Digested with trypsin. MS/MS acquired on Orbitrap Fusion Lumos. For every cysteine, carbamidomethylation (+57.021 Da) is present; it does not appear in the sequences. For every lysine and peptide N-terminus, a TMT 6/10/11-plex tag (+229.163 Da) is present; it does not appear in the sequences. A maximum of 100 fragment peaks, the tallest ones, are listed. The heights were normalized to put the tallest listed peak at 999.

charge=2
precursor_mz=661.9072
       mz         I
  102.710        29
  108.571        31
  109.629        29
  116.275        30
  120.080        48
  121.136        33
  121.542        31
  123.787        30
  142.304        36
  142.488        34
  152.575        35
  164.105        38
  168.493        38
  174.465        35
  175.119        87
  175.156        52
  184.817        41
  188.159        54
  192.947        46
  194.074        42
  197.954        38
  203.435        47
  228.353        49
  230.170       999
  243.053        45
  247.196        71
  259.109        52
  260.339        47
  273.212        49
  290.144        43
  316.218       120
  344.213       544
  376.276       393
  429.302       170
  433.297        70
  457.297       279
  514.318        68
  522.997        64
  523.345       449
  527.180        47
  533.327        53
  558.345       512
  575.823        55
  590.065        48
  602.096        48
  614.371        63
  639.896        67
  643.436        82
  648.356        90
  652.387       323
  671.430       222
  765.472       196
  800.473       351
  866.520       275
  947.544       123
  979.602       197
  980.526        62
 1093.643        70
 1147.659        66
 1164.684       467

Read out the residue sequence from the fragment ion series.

For precursor m/z 661.9072 and charge 2+: neutral mass 1321.800 Da.

With water plus a proton (19.018) as the starting point, the y ladder from the C-terminus reads:
y1 376.276: +357.258 = K(+229.16)
y2 523.345: +147.069 = F
y3 652.387: +129.042 = E
y4 765.472: +113.085 = L/I
y5 866.520: +101.048 = T
y6 979.602: +113.082 = L/I
Last y -> MH+ (whole peptide): 343.21 = N with the terminal +229.16

Reading from the N-terminal end, the b series starts at a proton (1.007):
b1 344.213: +343.206 = N with the terminal +229.16
b2 457.297: +113.084 = L/I
b3 558.345: +101.048 = T
b4 671.430: +113.085 = L/I
b5 800.473: +129.043 = E
b6 947.544: +147.071 = F
Difference between MH+ less water and the last b ion: 357.25 = K(+229.16)

For the matched peptide, NLTIEFK, the calculated mass is 1321.801 Da. Telling L from I takes more than these masses.

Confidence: 0.99
Ion assignments:
* 120.080 = imm. F
* 230.170 = cleaved tag
* 316.218 = a(1)
* 344.213 = b(1)
* 376.276 = y(1)
* 429.302 = a(2)
* 457.297 = b(2)
* 523.345 = y(2)
* 558.345 = b(3)
* 643.436 = a(4)
* 652.387 = y(3)
* 671.430 = b(4)
* 765.472 = y(4)
* 800.473 = b(5)
* 866.520 = y(5)
* 947.544 = b(6)
* 979.602 = y(6)